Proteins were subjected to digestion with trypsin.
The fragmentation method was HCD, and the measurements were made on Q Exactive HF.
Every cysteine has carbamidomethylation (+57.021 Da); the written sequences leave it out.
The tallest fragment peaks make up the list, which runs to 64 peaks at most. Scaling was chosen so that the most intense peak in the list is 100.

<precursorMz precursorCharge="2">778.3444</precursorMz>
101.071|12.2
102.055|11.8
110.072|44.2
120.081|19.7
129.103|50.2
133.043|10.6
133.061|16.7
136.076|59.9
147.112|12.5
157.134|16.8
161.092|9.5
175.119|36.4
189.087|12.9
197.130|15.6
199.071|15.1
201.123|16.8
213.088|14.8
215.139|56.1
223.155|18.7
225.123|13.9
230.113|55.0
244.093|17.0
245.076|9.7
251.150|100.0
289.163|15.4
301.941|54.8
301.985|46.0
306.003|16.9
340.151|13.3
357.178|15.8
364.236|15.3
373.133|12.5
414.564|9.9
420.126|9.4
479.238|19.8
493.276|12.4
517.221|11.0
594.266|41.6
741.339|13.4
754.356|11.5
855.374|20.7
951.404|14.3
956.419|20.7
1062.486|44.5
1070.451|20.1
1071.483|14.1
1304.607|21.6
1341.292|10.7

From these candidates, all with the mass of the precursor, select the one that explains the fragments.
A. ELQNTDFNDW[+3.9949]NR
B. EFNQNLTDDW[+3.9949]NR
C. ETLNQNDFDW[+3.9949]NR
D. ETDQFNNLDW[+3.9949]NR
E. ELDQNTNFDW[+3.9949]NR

(E)

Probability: 90%
Matched peaks:
* 101.071 = imm Q
* 102.055 = a1
* 120.081 = imm F
* 175.119 = y1
* 215.139 = a2
* 225.123 = b2-H2O
* 289.163 = y2
* 340.151 = b3-H2O
* 357.178 = int LDQ
* 479.238 = y3
* 594.266 = y4
* 741.339 = y5
* 855.374 = y6
* 956.419 = y7
* 1070.451 = y8